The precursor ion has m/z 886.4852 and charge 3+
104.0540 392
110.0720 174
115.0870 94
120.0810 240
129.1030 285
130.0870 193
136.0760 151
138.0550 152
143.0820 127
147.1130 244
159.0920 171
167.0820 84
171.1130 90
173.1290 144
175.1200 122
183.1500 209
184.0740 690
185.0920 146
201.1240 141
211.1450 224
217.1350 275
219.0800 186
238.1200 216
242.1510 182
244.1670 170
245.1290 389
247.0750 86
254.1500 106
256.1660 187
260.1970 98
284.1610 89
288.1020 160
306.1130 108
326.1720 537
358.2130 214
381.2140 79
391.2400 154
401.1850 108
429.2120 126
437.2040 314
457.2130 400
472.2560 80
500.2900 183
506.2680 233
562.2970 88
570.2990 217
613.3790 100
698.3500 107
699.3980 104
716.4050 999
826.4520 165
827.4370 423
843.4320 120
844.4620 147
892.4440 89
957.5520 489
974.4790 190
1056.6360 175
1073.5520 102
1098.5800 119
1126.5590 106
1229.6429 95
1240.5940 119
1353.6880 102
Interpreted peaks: 147.1130 -> y1 | 260.1970 -> y2 | 391.2400 -> y3 | 506.2680 -> y4 | 716.4050 -> y6 | 844.4620 -> y7 | 957.5520 -> y8 | 1056.6360 -> y9 | 143.0820 -> b2 | 256.1660 -> b3 | 500.2900 -> b5 | 613.3790 -> b6 | 1229.6429 -> b13 | 129.1030 -> y1-H2O | 130.0870 -> y1-NH3 | 826.4520 -> y7-H2O | 827.4370 -> y7-NH3 | 115.0870 -> a2 | 326.1720 -> PID internal | 358.2130 -> LPF internal | 457.2130 -> PIDM internal | 472.2560 -> PFIN internal | 570.2990 -> PIDMI internal | 104.0540 -> M immonium | 120.0810 -> F immonium
Putative IDs:
1) AALPFINGGLSGMVATTVIQPIDMIK: 0.99
Mods: none
Calculated mass: 2656.4332 Da
Precursor mass error: +0.2 ppm
Cleavages seen: 13 of 25
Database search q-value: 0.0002
Organism: Neurospora crassa
Observed mass: 2656.434 Da

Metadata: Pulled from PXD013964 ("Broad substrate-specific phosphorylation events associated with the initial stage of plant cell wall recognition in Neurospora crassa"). The sample material stems from Neurospora crassa. Sample details: strain: FGSC 2489; genotype: wild type; medium: Vogel's salts, pre-grown on 2% sucrose; treatment: D-xylose; dose: 2 mM; time: 2 minute. Proteins were subjected to digestion with trypsin. Measured on Q Exactive.